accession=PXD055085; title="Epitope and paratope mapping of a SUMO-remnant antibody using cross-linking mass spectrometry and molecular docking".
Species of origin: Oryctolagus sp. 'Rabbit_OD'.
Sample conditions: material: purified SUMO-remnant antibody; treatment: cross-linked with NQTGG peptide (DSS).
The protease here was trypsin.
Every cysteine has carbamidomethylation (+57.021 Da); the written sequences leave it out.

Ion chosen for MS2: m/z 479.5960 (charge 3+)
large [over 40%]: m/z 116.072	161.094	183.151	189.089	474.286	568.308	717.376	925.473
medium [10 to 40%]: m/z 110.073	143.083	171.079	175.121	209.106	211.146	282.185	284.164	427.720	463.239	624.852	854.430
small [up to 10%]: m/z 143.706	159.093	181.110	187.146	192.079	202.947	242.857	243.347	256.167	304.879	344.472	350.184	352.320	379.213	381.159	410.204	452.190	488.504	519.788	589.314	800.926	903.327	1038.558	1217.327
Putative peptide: STLPIAHQDWLR
P(correct): 99%
Mods: none
Elemental formula: C65H101N19O18
Monoisotopic mass: 1435.7572 Da
Share of listed intensity explained: 80%
Backbone bonds with an ion: 9 of 11
Observed mass: 1435.766 Da
Termini: one end was not made by the enzyme
Assignments:
175.121 y(1)
474.286 y(3)
589.314 y(4)
717.376 y(5)
854.430 y(6)
427.720 y(6)^2
925.473 y(7)
463.239 y(7)^2
1038.558 y(8)
519.788 y(8)^2
568.308 y(9)^2
624.852 y(10)^2
189.089 b(2)
350.184 y(5)-H2O^2
171.079 b(2)-H2O
284.164 b(3)-H2O
161.094 a(2)
181.110 AH-CO internal
183.151 LP-CO internal
209.106 AH internal
211.146 LP internal
282.185 PIA internal
452.190 AHQD internal
110.073 imm(H)
159.093 imm(W)